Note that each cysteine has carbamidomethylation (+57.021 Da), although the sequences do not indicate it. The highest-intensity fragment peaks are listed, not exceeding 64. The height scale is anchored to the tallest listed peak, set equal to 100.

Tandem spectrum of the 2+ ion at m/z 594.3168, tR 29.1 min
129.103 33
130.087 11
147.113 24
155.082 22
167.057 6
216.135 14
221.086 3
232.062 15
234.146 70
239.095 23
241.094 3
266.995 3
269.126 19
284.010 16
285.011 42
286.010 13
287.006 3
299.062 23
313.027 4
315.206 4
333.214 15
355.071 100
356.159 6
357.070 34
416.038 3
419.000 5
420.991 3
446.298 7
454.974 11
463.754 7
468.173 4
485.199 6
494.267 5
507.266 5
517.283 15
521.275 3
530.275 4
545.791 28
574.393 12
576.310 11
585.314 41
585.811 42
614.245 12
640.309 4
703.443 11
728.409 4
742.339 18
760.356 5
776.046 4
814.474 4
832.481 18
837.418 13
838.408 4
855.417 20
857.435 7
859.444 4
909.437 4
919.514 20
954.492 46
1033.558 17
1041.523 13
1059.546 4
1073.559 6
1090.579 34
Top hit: PGNSEEKLVSK, secure
Modified residues: none
Formula: C50H86N14O19
Theoretical neutral mass: 1186.6194 Da
Precursor mass error: -0.3 ppm
Share of listed intensity explained: 61%
Backbone bonds with an ion: 10 of 10
Protein match: G protein-activated inward rectifier potassium channel 1 (KCNJ3, P48549)
Order not shown by the fragments: none
Ions assigned: 129.10 is y1-18; 130.09 is y1-17; 147.11 is y1; 155.08 is b2; 216.14 is y2-18; 234.15 is y2; 269.13 is b3; 315.21 is y3-18; 333.21 is y3; 356.16 is b4; 446.30 is y4; 468.17 is b5-17; 485.20 is b5; 517.28 is y9^2+; 545.79 is y10^2+; 574.39 is y5; 585.31 is prec-18^2+; 585.81 is prec-17^2+; 614.25 is b6; 703.44 is y6; 742.34 is b7; 814.47 is y7-18; 832.48 is y7; 837.42 is b8-18; 855.42 is b8; 919.51 is y8; 954.49 is b9; 1033.56 is y9; 1041.52 is b10; 1073.56 is y10-17; 1090.58 is y10

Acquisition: Organism(s): Homo sapiens. Fragmented using HCD.